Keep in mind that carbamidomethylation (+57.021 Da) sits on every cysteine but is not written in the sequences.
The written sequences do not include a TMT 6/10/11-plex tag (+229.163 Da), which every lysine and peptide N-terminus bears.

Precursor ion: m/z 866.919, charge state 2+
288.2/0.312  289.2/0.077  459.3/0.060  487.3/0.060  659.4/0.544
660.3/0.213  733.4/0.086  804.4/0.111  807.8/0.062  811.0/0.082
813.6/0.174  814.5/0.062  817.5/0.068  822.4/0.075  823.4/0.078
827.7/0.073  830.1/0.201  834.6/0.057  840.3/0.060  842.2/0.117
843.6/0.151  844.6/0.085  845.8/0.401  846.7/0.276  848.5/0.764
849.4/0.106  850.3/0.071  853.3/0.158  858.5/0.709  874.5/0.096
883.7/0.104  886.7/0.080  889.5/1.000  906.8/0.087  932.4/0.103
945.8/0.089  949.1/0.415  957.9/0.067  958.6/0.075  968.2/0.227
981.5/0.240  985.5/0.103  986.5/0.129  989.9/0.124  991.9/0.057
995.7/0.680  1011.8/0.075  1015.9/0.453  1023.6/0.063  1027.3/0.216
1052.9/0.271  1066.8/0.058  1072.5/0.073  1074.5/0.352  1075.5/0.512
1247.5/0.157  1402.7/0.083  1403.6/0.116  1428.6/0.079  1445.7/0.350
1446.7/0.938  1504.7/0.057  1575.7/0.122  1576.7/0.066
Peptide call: TGVGDYYSSGNDLR - almost certain
Theoretical neutral mass: 1731.8267 Da; Matched intensity: 19%; Cleavages seen: 7 of 13; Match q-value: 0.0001; Neutral mass: 1731.823 Da
Peak assignments:
288.2/0.312[y2]  289.2/0.077[unassigned]  459.3/0.060[a3]  487.3/0.060[b3]  659.4/0.544[b5]
660.3/0.213[b5+i]  733.4/0.086[unassigned]  804.4/0.111[b6-H2O]  807.8/0.062[unassigned]  811.0/0.082[unassigned]
813.6/0.174[unassigned]  814.5/0.062[unassigned]  817.5/0.068[unassigned]  822.4/0.075[b6]  823.4/0.078[unassigned]
827.7/0.073[unassigned]  830.1/0.201[unassigned]  834.6/0.057[unassigned]  840.3/0.060[unassigned]  842.2/0.117[unassigned]
843.6/0.151[unassigned]  844.6/0.085[unassigned]  845.8/0.401[unassigned]  846.7/0.276[unassigned]  848.5/0.764[unassigned]
849.4/0.106[unassigned]  850.3/0.071[unassigned]  853.3/0.158[unassigned]  858.5/0.709[unassigned]  874.5/0.096[unassigned]
883.7/0.104[unassigned]  886.7/0.080[unassigned]  889.5/1.000[unassigned]  906.8/0.087[unassigned]  932.4/0.103[unassigned]
945.8/0.089[unassigned]  949.1/0.415[unassigned]  957.9/0.067[unassigned]  958.6/0.075[unassigned]  968.2/0.227[unassigned]
981.5/0.240[unassigned]  985.5/0.103[b7]  986.5/0.129[unassigned]  989.9/0.124[unassigned]  991.9/0.057[unassigned]
995.7/0.680[unassigned]  1011.8/0.075[unassigned]  1015.9/0.453[unassigned]  1023.6/0.063[unassigned]  1027.3/0.216[unassigned]
1052.9/0.271[unassigned]  1066.8/0.058[unassigned]  1072.5/0.073[b8]  1074.5/0.352[y9]  1075.5/0.512[unassigned]
1247.5/0.157[unassigned]  1402.7/0.083[y13]  1403.6/0.116[unassigned]  1428.6/0.079[b12-NH3]  1445.7/0.350[b12]
1446.7/0.938[unassigned]  1504.7/0.057[unassigned]  1575.7/0.122[unassigned]  1576.7/0.066[unassigned]

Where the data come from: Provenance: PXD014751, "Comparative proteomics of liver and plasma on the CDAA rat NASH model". The analysed material came from Rattus norvegicus. Sample conditions: strain: Han Wistar (RjHan:WI); time: 12 weeks on diet; diet: CDAA and CSAA animals mixed in one TMT plex. The enzyme used for digestion was trypsin. Peptides were fragmented with CID and the spectra were recorded on Orbitrap Fusion Lumos. MS2 resolution: low (0.5 m/z tolerance).